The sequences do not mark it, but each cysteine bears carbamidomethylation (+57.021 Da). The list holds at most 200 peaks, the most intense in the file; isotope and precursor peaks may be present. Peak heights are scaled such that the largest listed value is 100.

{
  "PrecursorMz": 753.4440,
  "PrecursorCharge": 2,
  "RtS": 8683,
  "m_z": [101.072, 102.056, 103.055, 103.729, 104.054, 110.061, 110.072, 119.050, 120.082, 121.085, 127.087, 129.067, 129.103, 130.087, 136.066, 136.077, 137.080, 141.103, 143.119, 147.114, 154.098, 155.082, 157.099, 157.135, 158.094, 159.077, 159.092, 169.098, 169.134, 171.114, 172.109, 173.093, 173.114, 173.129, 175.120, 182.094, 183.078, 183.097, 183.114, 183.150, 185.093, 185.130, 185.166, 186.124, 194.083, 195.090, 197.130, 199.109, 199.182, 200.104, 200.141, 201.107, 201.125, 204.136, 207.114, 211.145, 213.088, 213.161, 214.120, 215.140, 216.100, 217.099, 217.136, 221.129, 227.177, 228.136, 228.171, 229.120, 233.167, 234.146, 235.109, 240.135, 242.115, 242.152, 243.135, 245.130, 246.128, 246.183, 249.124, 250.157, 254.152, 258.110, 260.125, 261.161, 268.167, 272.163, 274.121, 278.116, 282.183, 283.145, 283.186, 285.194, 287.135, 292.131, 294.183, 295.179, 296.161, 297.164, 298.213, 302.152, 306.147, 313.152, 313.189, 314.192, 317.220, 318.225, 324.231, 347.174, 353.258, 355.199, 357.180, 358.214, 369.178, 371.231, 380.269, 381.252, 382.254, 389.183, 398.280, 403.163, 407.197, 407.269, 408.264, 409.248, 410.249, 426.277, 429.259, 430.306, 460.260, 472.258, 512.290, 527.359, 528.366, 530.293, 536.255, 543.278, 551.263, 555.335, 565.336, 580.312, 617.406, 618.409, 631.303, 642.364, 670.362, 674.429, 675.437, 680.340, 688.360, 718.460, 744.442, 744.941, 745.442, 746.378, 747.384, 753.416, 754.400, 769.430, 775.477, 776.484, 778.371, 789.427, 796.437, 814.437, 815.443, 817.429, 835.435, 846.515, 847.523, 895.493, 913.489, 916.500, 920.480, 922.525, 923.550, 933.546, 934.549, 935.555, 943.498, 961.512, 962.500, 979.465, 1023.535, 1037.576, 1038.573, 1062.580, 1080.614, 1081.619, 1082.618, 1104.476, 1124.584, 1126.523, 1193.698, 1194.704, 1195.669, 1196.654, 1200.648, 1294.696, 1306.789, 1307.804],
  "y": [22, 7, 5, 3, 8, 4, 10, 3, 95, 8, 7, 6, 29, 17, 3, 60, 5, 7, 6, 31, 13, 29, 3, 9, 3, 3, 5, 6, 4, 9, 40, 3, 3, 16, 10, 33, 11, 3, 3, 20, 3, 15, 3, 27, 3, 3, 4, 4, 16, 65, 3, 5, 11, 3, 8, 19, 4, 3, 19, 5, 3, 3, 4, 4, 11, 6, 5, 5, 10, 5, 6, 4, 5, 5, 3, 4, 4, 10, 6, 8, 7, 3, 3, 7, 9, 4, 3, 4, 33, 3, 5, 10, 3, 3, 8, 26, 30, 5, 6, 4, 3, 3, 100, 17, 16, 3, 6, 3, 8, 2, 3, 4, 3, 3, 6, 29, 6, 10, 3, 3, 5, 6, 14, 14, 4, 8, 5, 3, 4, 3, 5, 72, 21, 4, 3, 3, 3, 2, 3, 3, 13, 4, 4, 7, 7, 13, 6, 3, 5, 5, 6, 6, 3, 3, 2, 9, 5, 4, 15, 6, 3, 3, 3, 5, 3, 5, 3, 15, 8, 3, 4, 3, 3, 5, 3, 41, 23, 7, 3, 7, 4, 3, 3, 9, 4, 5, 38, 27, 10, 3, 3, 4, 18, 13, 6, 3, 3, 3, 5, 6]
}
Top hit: QALLFSATFPLAVK 0.99
Elemental formula: C73H116N16O18; Calculated mass: 1504.8654 Da; Mass error: +5.4 ppm; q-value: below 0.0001; Protein match: ATP-dependent RNA helicase DHH1 (DHH1, Q5AAW3); Protein positions: 205-218; Protein's organism: Candida albicans; Residues whose order the peaks leave open: Q1-A2
Marked peaks: a1 = 101.072, imm(F) = 120.082, imm(F) M+1 = 121.085, y1-18 = 129.103, y1-17 = 130.087, int AV-28 = 143.119, y1 = 147.114, int AT-18 = 155.082, int AL-28 = 157.135, int SA = 159.077, int AV = 171.114, a2 = 172.109, int AT = 173.093, a2 M+1 = 173.114, b2-18 = 182.094, b2-17 = 183.078, b2-18 M+1 = 183.097, int PL-28 = 183.150, int AL = 185.130, int LL-28 = 199.182, b2 = 200.104, b2 M+1 = 201.107, int FS-28 = 207.114, int PL = 211.145, int FS-18 = 217.099, int FP-28 = 217.136, int TF-28 = 221.129, int LL = 227.177, y2-18 = 228.171, int LF-28 = 233.167, int FS = 235.109, int SAT-18 = 242.115, int FP = 245.130, y2 = 246.183, int TF = 249.124, int SAT = 260.125, int LF = 261.161, int PLA = 282.183, int PLA M+1 = 283.186, a3 = 285.194, b3-18 = 295.179, b3-17 = 296.161, b3-17 M+1 = 297.164, int ALL = 298.213, int FSA = 306.147, b3 = 313.189, b3 M+1 = 314.192, y3 = 317.220, y3 M+1 = 318.225, int FPL = 358.214, int PLAV = 381.252, int PLAV M+1 = 382.254, a4 = 398.280, int FSAT = 407.197, b4-18 = 408.264, b4-17 = 409.248, b4-17 M+1 = 410.249, b4 = 426.277, y4 = 430.306, y5 = 527.359, y5 M+1 = 528.366, b5-18 = 555.335, b6-18 = 642.364, y6 = 674.429, y6 M+1 = 675.437, p-18^2 = 744.442, p-18^2 M+1 = 744.941, p-18^2 M+2 = 745.442, y7 = 775.477, y7 M+1 = 776.484, y8 = 846.515, y8 M+1 = 847.523, y9 = 933.546, y9 M+1 = 934.549, y9 M+2 = 935.555, b9-18 = 961.512, b9-17 = 962.500, y10 = 1080.614, y10 M+1 = 1081.619, y10 M+2 = 1082.618, y11 = 1193.698, y11 M+1 = 1194.704, y12 = 1306.789

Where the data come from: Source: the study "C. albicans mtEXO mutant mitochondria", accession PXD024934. Material from Candida albicans was analysed. Conditions of this sample: material: isolated mitochondria; extract: FASP trypsin digest. Digestion enzyme: trypsin. Spectra were acquired by HCD fragmentation; the instrument was LTQ Orbitrap Elite.